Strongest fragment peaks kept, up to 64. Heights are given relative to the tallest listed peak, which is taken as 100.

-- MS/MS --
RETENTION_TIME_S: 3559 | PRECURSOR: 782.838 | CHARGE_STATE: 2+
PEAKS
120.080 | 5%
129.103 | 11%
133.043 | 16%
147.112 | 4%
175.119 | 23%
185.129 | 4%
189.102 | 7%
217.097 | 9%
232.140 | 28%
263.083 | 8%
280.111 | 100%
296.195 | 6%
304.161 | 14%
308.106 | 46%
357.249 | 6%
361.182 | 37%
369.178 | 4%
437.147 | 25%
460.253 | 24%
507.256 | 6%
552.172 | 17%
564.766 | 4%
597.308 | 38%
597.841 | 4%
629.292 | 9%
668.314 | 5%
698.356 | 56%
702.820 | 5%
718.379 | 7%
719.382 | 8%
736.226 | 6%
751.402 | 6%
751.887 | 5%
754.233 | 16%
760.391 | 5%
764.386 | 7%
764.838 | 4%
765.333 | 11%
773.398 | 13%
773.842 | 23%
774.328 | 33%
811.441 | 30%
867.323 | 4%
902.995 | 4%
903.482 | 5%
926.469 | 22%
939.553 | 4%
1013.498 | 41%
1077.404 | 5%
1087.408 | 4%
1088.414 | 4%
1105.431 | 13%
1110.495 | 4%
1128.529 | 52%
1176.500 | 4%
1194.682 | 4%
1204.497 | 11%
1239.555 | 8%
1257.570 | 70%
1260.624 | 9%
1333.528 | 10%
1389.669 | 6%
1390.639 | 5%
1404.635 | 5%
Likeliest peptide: C[+57.0215]FEDSDITHVEGR [99%]
Modifications: carbamidomethylation on C1; Formula: C64H97N19O25S; Calculated monoisotopic mass: 1563.6624 Da; Matched intensity: 80%; Bond coverage: 12 of 12; Neutral mass: 1563.661 Da
Peak labels:
| m/z | ion |
|---|---|
| 120.080 | immonium F |
| 133.043 | a1+ |
| 175.119 | y1+ |
| 232.140 | y2+ |
| 280.111 | a2+ |
| 308.106 | b2+ |
| 361.182 | y3+ |
| 437.147 | b3+ |
| 460.253 | y4+ |
| 507.256 | y9++ |
| 552.172 | b4+ |
| 564.766 | y10++ |
| 597.308 | y5+ |
| 629.292 | y11++ |
| 698.356 | y6+ |
| 702.820 | y12++ |
| 736.226 | b6-H2O+ |
| 754.233 | b6+ |
| 773.842 | precursor-H2O++ |
| 774.328 | precursor-NH3++ |
| 811.441 | y7+ |
| 867.323 | b7+ |
| 926.469 | y8+ |
| 1013.498 | y9+ |
| 1087.408 | b9-H2O+ |
| 1088.414 | b9-H2O+ M+1 |
| 1105.431 | b9+ |
| 1128.529 | y10+ |
| 1176.500 | a10+ |
| 1204.497 | b10+ |
| 1239.555 | y11-H2O+ |
| 1257.570 | y11+ |
| 1333.528 | b11+ |
| 1404.635 | y12+ |

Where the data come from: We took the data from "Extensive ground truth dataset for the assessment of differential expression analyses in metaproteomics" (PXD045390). Proteins were proteolysed with trypsin. Instrument: Orbitrap Exploris 480 (fragmentation by HCD).